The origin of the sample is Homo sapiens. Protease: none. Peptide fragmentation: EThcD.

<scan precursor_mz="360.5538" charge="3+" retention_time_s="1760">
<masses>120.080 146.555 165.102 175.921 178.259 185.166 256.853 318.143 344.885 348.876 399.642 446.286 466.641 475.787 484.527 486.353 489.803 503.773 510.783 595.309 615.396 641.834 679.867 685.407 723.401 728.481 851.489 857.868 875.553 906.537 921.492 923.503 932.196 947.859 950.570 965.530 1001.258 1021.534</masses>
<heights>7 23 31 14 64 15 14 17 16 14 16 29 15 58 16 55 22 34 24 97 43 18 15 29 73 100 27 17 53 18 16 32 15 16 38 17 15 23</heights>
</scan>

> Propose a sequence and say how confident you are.
TSFLEKKVK
Chance of being right: 99%
Close rivals: none

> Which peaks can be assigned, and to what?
[(120.080, "immonium F"), (318.143, "b3-18"), (446.286, "y7^2+"), (475.787, "c8^2+"), (486.353, "z4"), (489.803, "y8^2+"), (595.309, "c5"), (615.396, "z5"), (723.401, "c6"), (728.481, "z6"), (875.553, "z7"), (950.570, "c8")]

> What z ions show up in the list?
z4, z5, z6 and z7.

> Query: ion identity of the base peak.
The peak at m/z 728.481 is the ion z6, which here means the last 6 residues (LEKKVK), charge 1+.

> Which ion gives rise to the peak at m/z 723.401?
Peak m/z 723.401 -> c6: the first 6 residues (TSFLEK), charge 1+.

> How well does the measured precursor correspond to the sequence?
Theoretical m/z 360.5535; mass error +0.9 ppm.